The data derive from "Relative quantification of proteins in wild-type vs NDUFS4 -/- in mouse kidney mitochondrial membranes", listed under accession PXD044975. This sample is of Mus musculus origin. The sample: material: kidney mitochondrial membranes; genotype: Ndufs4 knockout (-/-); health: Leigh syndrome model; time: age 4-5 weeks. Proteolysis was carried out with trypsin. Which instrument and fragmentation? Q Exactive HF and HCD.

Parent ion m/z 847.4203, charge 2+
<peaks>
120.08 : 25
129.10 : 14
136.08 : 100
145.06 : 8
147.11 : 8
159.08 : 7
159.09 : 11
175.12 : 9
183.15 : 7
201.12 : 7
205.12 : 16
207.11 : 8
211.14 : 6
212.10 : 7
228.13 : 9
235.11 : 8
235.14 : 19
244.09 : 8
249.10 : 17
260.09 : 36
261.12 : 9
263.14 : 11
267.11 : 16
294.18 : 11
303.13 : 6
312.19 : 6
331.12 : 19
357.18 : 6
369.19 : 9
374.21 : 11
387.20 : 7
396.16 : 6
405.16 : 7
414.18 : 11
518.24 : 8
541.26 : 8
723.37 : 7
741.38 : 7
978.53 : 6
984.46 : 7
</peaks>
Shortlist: {"SGDAPLTVNELGTAYVS": "probable"}
Formula: C73H116N18O28
Monoisotopic mass: 1692.8206 Da
Mass error: +3.2 ppm
Source protein: Sideroflexin-1 (Sfxn1, Q99JR1)
Protein positions: 137-153
Residues whose order the peaks leave open: S1-G2, P5-L6, T7-V8, N9-E10, L11-Y15, V16-S17
Annotation: 136.08 [imm Y]; 145.06 [b2+]; 159.08 [int. GT]; 183.15 [int. PL-CO]; 201.12 [int. TV]; 205.12 [y2+]; 207.11 [int. AY-CO]; 211.14 [int. PL]; 235.11 [int. AY]; 235.14 [int. YV-CO]; 244.09 [int. NE]; 260.09 [b3+]; 263.14 [int. YV]; 294.18 [int. PLT-H2O]; 303.13 [a4+]; 312.19 [int. PLT]; 331.12 [b4+]; 357.18 [int. NEL]; 541.26 [b6+]; 723.37 [b8-H2O+]; 741.38 [b8+]; 984.46 [b10+]